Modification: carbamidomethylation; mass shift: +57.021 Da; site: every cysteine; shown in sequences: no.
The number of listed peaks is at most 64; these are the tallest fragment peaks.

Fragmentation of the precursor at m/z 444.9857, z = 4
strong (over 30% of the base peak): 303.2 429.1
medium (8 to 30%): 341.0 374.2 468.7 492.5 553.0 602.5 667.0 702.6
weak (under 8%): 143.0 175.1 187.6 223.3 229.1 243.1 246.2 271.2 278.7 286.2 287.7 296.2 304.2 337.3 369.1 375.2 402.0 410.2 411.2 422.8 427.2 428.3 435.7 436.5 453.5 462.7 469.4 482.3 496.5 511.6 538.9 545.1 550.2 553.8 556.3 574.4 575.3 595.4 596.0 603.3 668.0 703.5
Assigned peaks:
* 175.1 = y1
* 246.2 = y2
* 303.2 = y3
* 374.2 = y4
* 187.6 = y4^2
* 223.3 = y5^2
* 574.4 = y6
* 496.5 = b9^2
* 553.0 = b10^2
* 602.5 = b11^2
* 667.0 = b12^2
* 702.6 = b13^2
* 468.7 = b13^3
* 492.5 = b14^3
* 427.2 = y5-18
* 428.3 = y5-17
* 556.3 = y6-18
* 375.2 = y4+i
* 575.3 = y6+i
Candidate: ISHLGHSCVLVEAAGAR - 0.99
Molecular formula: C75H125N25O23S | Precursor mass error: +2.0 ppm | Share of listed intensity explained: 58% | Protein match: Zn-dependent hydrolase (H641_06423, U1F9P3) | Position in protein: 3-19 | Taxon: Cutibacterium granulosum | Order taken from the database: I1-V9

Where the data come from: Species of origin: Cutibacterium granulosum DSM 20700. Protease: trypsin. The measurements used Orbitrap Fusion Lumos as the mass spectrometer and CID for fragmentation. Fragments were measured at unit resolution, so match them within 0.5 m/z.